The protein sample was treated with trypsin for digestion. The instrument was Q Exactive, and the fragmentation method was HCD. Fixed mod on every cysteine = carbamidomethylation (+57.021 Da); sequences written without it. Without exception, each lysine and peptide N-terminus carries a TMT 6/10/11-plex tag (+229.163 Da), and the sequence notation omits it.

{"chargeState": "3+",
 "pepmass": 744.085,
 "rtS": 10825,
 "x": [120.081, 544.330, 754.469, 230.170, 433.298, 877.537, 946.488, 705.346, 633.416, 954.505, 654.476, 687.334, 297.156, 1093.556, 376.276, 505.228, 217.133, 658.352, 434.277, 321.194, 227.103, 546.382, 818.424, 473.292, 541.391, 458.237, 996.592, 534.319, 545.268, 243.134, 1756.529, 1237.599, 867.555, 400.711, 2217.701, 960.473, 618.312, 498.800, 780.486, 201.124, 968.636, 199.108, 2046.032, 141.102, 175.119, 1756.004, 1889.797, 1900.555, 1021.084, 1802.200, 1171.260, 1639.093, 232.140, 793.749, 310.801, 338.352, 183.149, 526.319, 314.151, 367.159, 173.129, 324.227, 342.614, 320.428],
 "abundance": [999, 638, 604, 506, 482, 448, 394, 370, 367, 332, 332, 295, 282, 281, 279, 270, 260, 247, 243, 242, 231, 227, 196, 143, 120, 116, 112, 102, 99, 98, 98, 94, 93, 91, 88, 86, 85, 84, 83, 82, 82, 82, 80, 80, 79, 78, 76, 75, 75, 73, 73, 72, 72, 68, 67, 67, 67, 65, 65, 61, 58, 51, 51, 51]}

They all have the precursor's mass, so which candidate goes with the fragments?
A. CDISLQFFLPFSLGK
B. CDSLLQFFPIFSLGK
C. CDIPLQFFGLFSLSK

Option A.

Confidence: 99%
Fragment assignments: 120.081 imm(F), 173.129 internal IS-CO, 201.124 internal IS, 230.170 cleaved tag, 376.276 y1, 433.298 y2, 505.228 b2, 546.382 y3, 618.312 b3, 633.416 y4, 687.334 b4-H2O, 705.346 b4, 780.486 y5, 818.424 b5, 877.537 y6, 946.488 b6, 1093.556 b7